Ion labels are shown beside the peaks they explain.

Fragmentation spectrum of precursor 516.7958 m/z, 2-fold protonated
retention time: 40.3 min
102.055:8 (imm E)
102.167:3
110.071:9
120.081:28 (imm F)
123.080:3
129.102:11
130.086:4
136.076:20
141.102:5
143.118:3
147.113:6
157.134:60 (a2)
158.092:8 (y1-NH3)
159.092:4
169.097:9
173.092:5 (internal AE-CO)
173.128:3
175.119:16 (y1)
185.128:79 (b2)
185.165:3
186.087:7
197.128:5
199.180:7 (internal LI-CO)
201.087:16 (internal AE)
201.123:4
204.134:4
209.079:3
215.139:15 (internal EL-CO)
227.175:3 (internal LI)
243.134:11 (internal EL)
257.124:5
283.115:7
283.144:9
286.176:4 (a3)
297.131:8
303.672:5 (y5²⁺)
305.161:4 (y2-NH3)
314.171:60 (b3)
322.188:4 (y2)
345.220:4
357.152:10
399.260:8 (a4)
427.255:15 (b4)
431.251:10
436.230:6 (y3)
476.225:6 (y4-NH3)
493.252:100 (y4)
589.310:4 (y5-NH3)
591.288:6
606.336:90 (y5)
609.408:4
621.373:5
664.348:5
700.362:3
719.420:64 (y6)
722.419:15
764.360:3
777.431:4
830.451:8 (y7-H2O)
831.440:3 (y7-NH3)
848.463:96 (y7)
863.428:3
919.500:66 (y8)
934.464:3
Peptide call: IAELIGNFR
Certainty: 0.99
Formula: C47H77N13O13
Calculated monoisotopic mass: 1031.5764 Da
Backbone bonds with an ion: 8 of 8
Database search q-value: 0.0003
Measured neutral mass: 1031.577 Da

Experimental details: The digest was prepared with trypsin. Mass spectrometer: Orbitrap Exploris 480. Fragmentation method: HCD.